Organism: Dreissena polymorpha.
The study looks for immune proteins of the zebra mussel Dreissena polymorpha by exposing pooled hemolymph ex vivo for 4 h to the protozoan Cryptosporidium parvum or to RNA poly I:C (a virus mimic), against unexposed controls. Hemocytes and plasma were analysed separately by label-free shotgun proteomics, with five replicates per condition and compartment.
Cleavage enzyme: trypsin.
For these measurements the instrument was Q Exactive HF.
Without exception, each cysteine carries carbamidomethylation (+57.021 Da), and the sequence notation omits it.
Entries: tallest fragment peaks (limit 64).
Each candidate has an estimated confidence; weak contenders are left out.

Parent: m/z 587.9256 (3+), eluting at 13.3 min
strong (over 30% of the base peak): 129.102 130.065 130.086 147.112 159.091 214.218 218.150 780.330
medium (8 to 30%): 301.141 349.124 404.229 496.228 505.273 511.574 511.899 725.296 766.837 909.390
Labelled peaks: 147.112 = y1+ +K, 218.150 = y2+ +A, 404.229 = y3+ +W, 505.273 = y4+ +T, 780.330 = y6+ +CD, 909.390 = y7+ +E, 766.837 = y12++, 725.296 = b6+, 129.102 = y1-H2O+, 130.086 = y1-NH3+, 349.124 = b3-H2O+, 496.228 = DHRS internal, 159.091 = immonium W
Hits:
* NDHRSDKECDTWAK | 0.99
Modified residues: only the fixed ones; Monoisotopic mass: 1760.7536 Da; Error: +0.8 ppm; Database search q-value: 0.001; Measured neutral mass: 1760.755 Da; Order not shown by the fragments: N1-D2, H3-D6, C9-D10